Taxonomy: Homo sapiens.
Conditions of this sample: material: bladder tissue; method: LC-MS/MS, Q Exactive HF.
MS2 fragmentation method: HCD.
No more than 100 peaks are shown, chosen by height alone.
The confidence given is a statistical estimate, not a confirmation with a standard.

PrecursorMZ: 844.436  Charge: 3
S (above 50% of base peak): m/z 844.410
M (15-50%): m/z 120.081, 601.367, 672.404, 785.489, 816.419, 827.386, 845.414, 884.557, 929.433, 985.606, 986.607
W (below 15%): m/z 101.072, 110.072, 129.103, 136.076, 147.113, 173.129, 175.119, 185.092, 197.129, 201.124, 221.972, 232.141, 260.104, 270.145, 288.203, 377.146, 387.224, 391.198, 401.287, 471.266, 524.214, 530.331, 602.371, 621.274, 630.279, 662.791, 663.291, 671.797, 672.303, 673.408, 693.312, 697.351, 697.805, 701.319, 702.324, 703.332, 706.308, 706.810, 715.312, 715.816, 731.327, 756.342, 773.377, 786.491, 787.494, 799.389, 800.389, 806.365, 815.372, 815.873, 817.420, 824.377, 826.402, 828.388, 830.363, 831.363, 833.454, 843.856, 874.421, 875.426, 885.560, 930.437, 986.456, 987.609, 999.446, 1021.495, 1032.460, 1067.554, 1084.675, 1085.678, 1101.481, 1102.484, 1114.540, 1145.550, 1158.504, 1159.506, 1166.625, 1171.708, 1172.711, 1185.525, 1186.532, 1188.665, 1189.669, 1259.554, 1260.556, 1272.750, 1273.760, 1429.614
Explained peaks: 101.07: Imm-Q; 173.13: internal VT-CO; 175.12: y1+; 201.12: internal VT; 288.20: y2+; 387.22: internal SVTV; 401.29: y3+; 471.27: b4+; 530.33: y4+; 601.37: y5+; 602.37: y5+ M+1; 621.27: b12-H2O++; 630.28: b12++; 671.80: b13-H2O++; 672.30: b13-H2O++ M+1; 672.40: y6+; 673.41: y6+ M+1; 701.32: b6+; 702.32: b6+ M+1; 715.31: b14-H2O++; 715.82: b14-H2O++ M+1; 785.49: y7+; 786.49: y7+ M+1; 787.49: y7+ M+2; 815.37: b16-H2O++; 815.87: b16-H2O++ M+1; 824.38: b16++; 830.36: b7+; 831.36: b7+ M+1; 884.56: y8+; 885.56: y8+ M+1; 929.43: b8+; 930.44: b8+ M+1; 985.61: y9+; 986.46: b9+; 986.61: y9+ M+1; 987.61: y9+ M+2; 1084.68: y10+; 1085.68: y10+ M+1; 1101.48: b10+; 1102.48: b10+ M+1; 1158.50: b11+; 1159.51: b11+ M+1; 1171.71: y11+; 1172.71: y11+ M+1; 1259.55: b12+; 1260.56: b12+ M+1; 1272.75: y12+; 1273.76: y12+ M+1; 1429.61: b14-H2O+
Interpretation: SRVQDDEVGDGTTSVTVLAAELLR
Chance of being right: 99%
Other candidates: -
Molecular formula: C105H179N31O41
Explained intensity: 50%
Source protein: T-complex protein 1 subunit beta (CCT2, P78371)
Residues: 88-111